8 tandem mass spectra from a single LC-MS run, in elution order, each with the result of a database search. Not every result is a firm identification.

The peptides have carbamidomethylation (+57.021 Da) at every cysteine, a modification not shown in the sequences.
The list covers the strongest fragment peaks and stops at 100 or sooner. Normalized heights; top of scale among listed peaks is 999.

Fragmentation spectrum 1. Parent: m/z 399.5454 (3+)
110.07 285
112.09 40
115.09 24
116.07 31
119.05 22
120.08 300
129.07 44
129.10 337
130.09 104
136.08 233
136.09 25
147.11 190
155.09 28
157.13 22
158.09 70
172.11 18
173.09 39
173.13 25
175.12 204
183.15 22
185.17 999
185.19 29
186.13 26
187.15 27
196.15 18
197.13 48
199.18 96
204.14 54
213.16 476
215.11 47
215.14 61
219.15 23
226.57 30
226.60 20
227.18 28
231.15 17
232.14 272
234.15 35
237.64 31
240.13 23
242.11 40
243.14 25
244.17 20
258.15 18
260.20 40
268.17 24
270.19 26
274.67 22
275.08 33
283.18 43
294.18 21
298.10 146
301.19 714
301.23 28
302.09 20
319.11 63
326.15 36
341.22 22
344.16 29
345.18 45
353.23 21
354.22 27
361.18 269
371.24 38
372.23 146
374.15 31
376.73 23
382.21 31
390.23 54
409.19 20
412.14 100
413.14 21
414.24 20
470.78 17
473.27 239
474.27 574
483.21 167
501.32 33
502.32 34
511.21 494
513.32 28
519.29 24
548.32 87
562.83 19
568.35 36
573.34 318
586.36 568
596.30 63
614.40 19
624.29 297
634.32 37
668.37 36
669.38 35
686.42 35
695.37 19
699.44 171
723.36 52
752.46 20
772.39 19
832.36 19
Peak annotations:
| m/z | ion |
|---|---|
| 175.12 | y1 +R |
| 232.14 | y2 +G |
| 361.18 | y3 +E |
| 474.27 | y4 +L |
| 237.64 | y4^2 |
| 573.34 | y5 +V |
| 686.42 | y6 +I |
| 298.10 | b2 +HC |
| 412.14 | b4 +GG |
| 511.21 | b5 +V |
| 624.29 | b6 +I |
| 723.36 | b7 +V |
| 158.09 | y1-NH3 |
| 215.11 | y2-NH3 |
| 344.16 | y3-NH3 |
| 483.21 | a5 |
| 596.30 | a6 |
| 695.37 | a7 |
| 275.08 | int(CGG) |
| 374.15 | int(CGGV) |
| 110.07 | imm. H |
| 112.09 | imm. R-NH3 |
Proposed peptides:
1. HCGGVIVLEGR [high, 99%]
Monoisotopic mass: 1195.6132 Da
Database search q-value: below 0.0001
Likely co-fragmented peptide: VIITAPGK/2 at m/z 399.76, with y1 147.11, y2 204.14, b2 213.16, y3 301.19, y4 372.23, y5 473.27, y6 586.36, y7 699.44

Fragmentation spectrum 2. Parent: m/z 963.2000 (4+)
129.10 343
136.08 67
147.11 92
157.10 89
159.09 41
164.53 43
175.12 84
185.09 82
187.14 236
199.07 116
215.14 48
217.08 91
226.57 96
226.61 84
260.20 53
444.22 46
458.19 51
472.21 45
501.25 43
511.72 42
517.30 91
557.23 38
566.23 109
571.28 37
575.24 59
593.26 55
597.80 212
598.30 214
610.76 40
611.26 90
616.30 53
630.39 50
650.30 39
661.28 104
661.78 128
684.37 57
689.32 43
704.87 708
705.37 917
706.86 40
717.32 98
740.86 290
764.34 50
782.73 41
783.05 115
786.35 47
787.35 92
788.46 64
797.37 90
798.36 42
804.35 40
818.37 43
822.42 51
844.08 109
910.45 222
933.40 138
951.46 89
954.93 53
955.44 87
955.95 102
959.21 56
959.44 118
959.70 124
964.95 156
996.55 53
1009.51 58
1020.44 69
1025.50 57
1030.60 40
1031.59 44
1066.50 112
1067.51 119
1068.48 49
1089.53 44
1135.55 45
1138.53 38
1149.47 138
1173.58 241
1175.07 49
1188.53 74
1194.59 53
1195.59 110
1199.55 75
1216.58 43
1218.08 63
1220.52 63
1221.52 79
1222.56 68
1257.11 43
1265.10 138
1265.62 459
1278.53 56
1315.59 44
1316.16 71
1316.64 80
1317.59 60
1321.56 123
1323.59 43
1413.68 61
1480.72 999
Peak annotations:
| m/z | ion |
|---|---|
| 147.11 | y1 +K |
| 260.20 | y2 +I |
| 517.30 | y5 +GAE |
| 630.39 | y6 +I |
| 788.46 | y8 +SA |
| 1216.58 | y24^2 |
| 1265.10 | y25^2 +P |
| 444.22 | b4 |
| 501.25 | b5 +G |
| 717.32 | b7 +SE |
| 804.35 | b8 +S |
| 933.40 | b9 +E |
| 1020.44 | b10 +S |
| 1149.47 | b11 +E |
| 575.24 | b11^2 |
| 1220.52 | b12 +A |
| 610.76 | b12^2 |
| 1321.56 | b13 +T |
| 661.28 | b13^2 |
| 129.10 | y1-H2O |
| 951.46 | y19-NH3^2 |
| 786.35 | b8-H2O |
| 458.19 | b9-H2O^2 |
| 566.23 | b11-H2O^2 |
| 661.78 | b13^2 M+1 |
| 1221.52 | b12 M+1 |
Proposed peptides:
1. RDTAGSESESEATPSPAEESGSGEDKEVEISAIGAEIK [fairly high, 90%]
Monoisotopic mass: 3848.7559 Da
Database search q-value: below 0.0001

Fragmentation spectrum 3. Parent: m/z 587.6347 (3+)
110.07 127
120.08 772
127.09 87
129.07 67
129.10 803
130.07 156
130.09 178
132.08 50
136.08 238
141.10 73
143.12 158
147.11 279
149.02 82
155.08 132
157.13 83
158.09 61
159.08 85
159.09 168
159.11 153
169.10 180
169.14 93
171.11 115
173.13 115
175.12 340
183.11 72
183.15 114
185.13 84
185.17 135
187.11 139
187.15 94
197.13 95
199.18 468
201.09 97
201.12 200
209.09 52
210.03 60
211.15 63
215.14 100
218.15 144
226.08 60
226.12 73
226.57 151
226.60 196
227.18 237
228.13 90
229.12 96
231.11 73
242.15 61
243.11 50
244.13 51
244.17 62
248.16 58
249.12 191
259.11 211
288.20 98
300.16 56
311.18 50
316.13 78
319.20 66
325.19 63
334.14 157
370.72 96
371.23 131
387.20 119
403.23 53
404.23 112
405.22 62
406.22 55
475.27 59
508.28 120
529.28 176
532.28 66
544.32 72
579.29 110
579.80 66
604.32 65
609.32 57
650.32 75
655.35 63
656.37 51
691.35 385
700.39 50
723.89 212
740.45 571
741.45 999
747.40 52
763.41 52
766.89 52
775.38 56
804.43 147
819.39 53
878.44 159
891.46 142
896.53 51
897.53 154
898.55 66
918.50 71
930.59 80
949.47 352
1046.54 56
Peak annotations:
| m/z | ion |
|---|---|
| 147.11 | y1 +K |
| 218.15 | y2 +A |
| 404.23 | y3 +W |
| 475.27 | y4 +A |
| 604.32 | y5 +E |
| 691.35 | y6 +S |
| 804.43 | y7 +L |
| 891.46 | y8 +S |
| 187.11 | b2 +VS |
| 129.10 | y1-H2O |
| 130.09 | y1-NH3 |
| 201.12 | y2-NH3 |
| 387.20 | y3-NH3 |
| 169.10 | b2-H2O |
| 159.11 | a2 |
| 159.09 | imm. W |
Proposed peptides:
1. VSAGLAENQSLSEAWAK [high, 99%]
Monoisotopic mass: 1759.8741 Da
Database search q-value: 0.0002
Likely co-fragmented peptide: LLADLAMETAK/2 at m/z 588.32, with b2 227.18, y3 319.20, y5 579.29, y6 650.32, y7 763.41, y9 949.47

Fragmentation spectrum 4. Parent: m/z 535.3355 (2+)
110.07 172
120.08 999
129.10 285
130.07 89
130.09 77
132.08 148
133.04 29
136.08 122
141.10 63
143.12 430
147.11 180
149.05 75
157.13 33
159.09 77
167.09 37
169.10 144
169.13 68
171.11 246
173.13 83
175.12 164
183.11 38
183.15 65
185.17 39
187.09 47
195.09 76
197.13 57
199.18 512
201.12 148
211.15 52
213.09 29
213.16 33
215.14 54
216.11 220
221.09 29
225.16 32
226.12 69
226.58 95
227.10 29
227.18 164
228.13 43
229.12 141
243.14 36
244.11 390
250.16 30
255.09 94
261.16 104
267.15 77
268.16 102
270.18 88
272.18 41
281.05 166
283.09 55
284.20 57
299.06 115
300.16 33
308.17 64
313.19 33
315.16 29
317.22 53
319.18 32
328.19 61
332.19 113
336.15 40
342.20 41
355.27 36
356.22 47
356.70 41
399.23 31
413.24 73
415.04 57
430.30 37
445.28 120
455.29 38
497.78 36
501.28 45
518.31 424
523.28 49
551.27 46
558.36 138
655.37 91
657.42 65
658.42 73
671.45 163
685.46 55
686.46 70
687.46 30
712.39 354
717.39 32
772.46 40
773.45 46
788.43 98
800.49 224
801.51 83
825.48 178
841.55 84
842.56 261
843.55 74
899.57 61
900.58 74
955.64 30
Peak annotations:
| m/z | ion |
|---|---|
| 147.11 | y1 +K |
| 261.16 | y2 +N |
| 332.19 | y3 +A |
| 445.28 | y4 +L |
| 558.36 | y5 +L |
| 671.45 | y6 +I |
| 800.49 | y7 +E |
| 171.11 | b2 +GL |
| 270.18 | b3 +V |
| 399.23 | b4 +E |
| 129.10 | y1-H2O |
| 130.09 | y1-NH3 |
| 315.16 | y3-NH3 |
| 143.12 | a2 |
Proposed peptides:
1. GLVEILLANK [high, 99%]
Monoisotopic mass: 1068.6543 Da
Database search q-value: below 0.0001

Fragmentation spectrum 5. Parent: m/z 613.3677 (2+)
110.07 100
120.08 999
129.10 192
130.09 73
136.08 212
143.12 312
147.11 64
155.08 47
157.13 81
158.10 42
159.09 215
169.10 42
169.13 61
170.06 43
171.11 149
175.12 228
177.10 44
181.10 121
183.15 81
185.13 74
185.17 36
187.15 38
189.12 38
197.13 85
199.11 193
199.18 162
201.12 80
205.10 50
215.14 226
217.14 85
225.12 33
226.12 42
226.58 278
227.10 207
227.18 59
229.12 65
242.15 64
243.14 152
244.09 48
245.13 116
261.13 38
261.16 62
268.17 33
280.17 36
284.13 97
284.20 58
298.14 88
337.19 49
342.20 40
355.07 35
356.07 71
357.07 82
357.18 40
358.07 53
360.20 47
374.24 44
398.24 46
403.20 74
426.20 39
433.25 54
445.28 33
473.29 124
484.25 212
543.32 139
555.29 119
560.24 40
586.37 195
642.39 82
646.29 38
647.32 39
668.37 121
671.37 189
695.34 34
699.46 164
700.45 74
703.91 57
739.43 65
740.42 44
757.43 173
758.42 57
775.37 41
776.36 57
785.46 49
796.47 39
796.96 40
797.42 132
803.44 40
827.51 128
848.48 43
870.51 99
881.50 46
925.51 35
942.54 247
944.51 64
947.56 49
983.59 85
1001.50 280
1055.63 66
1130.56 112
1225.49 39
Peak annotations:
| m/z | ion |
|---|---|
| 175.12 | y1 +R |
| 360.20 | y3 +NA |
| 473.29 | y4 +L |
| 586.37 | y5 +L |
| 699.46 | y6 +L |
| 827.51 | y7 +Q |
| 942.54 | y8 +D |
| 1055.63 | y9 +L |
| 171.11 | b2 +GL |
| 284.20 | b3 +L |
| 158.10 | y1-NH3 |
| 925.51 | y8-NH3 |
| 143.12 | a2 |
Proposed peptides:
1. GLLDQLLLNAR [high, 99%]
Monoisotopic mass: 1224.7190 Da
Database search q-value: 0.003

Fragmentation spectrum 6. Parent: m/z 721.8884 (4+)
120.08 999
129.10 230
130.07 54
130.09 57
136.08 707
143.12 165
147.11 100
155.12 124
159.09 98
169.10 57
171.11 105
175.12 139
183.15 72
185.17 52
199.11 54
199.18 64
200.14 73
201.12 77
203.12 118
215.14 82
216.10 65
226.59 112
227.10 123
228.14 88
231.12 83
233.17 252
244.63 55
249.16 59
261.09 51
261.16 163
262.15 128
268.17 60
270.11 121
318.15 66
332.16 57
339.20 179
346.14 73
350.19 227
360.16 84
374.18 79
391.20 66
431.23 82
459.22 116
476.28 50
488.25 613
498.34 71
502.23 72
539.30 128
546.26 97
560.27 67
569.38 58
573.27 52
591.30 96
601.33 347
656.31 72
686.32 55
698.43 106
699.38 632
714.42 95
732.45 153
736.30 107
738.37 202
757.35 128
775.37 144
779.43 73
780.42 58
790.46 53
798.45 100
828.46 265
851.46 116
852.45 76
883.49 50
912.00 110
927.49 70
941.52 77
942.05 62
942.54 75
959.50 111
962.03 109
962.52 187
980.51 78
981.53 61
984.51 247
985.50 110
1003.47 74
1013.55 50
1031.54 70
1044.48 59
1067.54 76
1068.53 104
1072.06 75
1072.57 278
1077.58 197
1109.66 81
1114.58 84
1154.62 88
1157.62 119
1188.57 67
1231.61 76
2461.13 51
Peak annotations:
| m/z | ion |
|---|---|
| 175.12 | y1 +R |
| 262.15 | y2 +S |
| 962.03 | y15^2 |
| 1072.06 | y17^2 +GY |
| 231.12 | b2 +VM |
| 360.16 | b3 +E |
| 203.12 | a2 |
| 332.16 | a3 |
| 228.14 | int(GLG) |
| 374.18 | int(MEL) |
| 391.20 | int(GLGY) |
| 120.08 | imm. F |
| 136.08 | imm. Y |
| 159.09 | imm. W |
Proposed peptides:
1. VMELVGLGYTGWFVYRYLLFKSSR [fairly high, 90%]
Monoisotopic mass: 2883.5146 Da
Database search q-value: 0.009
Likely co-fragmented peptide: IFPEFQATYSELFDSLEK/3 at m/z 722.02, with y1 147.11, b2 261.16, y5 591.30, y6 738.37, y7 851.46, y9 1067.54

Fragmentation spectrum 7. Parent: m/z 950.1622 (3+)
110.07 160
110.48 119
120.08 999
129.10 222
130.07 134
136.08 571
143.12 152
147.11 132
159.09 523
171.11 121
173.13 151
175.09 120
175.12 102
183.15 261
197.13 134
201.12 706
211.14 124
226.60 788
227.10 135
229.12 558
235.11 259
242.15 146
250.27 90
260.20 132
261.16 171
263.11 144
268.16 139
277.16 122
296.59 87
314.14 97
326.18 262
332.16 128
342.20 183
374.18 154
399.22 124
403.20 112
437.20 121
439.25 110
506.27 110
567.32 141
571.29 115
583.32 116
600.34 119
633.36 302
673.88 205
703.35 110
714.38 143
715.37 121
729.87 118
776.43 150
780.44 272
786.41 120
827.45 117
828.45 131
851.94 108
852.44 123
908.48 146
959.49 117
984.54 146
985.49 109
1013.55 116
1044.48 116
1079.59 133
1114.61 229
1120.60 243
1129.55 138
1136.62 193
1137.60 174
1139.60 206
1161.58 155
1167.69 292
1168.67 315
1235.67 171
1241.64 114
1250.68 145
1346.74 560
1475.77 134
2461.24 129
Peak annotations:
| m/z | ion |
|---|---|
| 147.11 | y1 +K |
| 260.20 | y2 +L |
| 633.36 | y5 +PFE |
| 780.44 | y6 +F |
| 1136.62 | y9 +DLQ |
| 1346.74 | y11 +PL |
| 673.88 | y11^2 |
| 1475.77 | y12 +E |
| 229.12 | b2 +DL |
| 342.20 | b3 +I |
| 399.22 | b4 +G |
| 129.10 | y1-H2O |
| 729.87 | y12-NH3^2 |
| 201.12 | a2 |
| 326.18 | int(VEP) |
| 567.32 | int(PLDLQ) |
| 714.38 | int(PLDLQF) |
| 120.08 | imm. F |
Proposed peptides:
1. DLIGMSNSELLTVEPLDLQFPFELK [low, 45%]
2. DLIGMSNSELITVEPLDLQFPFELK [low, 45%]
The sequence fits with Ile and with Leu.

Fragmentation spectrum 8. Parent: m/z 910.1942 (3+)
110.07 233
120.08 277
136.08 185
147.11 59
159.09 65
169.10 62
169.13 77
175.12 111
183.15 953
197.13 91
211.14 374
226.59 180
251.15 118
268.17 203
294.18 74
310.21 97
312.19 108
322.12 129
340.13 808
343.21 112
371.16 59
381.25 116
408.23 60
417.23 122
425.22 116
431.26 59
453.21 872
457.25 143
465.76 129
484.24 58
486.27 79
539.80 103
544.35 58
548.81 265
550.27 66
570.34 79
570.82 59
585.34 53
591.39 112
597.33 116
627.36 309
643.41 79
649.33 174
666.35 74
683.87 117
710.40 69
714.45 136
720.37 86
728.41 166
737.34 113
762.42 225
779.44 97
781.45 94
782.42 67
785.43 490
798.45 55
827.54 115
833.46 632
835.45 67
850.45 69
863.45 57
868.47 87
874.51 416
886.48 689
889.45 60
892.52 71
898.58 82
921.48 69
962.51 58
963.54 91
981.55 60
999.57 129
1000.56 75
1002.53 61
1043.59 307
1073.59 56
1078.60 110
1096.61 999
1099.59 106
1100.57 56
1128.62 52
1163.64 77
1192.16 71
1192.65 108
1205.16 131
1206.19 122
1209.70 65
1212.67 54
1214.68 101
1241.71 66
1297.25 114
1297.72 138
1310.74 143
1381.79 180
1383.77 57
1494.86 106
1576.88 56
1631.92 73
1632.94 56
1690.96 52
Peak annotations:
| m/z | ion |
|---|---|
| 147.11 | y1 +K |
| 431.26 | y4 +NAV |
| 544.35 | y5 +I |
| 643.41 | y6 +V |
| 714.45 | y7 +A |
| 827.54 | y8 +L |
| 898.58 | y9 +A |
| 1241.71 | y12 +DDL |
| 874.51 | y17^2 |
| 1632.94 | y16-H2O |
| 666.35 | b7-H2O |
| 779.44 | b8-H2O |
| 892.52 | b9-H2O |
Proposed peptides:
1. SLPASDLILAPPVNVDDLALAVINAVK [fairly high, 90%]
Monoisotopic mass: 2727.5422 Da
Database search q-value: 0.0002
Likely co-fragmented peptide: DSHIPVLAPLPIGFAVFMVHLATIPITGTGINPAR/4 at m/z 909.76, with y1 175.12, b3 340.13, y3 343.21, b4 453.21, y4 457.25, y5 570.34, y6 627.36, b6 649.33, y7 728.41, b7 762.42, y8 785.43, b8 833.46, y9 886.48, b10 1043.59, y11 1096.61, y12 1209.70, y13 1310.74, y14 1381.79, y16 1631.92

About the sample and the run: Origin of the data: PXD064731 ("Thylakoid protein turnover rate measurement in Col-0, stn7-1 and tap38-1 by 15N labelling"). The origin of the sample is Arabidopsis thaliana. Sample conditions: strain: Col-0; genotype: wild type; treatment: 15N metabolic labelling. Peptides were produced with trypsin as the protease. Fragmentation: HCD; instrument: Orbitrap Exploris 240.